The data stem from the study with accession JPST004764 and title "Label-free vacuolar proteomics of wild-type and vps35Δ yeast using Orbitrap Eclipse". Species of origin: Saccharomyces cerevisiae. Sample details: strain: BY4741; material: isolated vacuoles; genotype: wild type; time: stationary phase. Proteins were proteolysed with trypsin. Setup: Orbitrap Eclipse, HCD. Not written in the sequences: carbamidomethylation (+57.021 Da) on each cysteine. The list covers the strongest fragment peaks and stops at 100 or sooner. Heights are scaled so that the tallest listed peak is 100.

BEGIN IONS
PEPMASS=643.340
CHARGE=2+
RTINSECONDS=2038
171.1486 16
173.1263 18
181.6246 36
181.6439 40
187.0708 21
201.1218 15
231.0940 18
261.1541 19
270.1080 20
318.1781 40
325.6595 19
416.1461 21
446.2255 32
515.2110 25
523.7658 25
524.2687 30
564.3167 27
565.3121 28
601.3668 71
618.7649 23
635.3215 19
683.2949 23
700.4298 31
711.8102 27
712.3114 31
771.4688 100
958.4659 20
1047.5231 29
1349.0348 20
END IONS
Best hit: ADDNVAVGLIGNK 99%
Intensity explained: 39%; Backbone bonds with an ion: 7 of 12; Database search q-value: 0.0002; Measured neutral mass: 1284.665 Da; Peptide ends: one end was not made by the enzyme; Order taken from the database: A1-D2, D3-N4, G8-I10, N12-K13
Fragment annotation:
187.0708: b2
261.1541: y2
318.1781: y3
416.1461: b4
515.2110: b5
601.3668: y6
700.4298: y7
771.4688: y8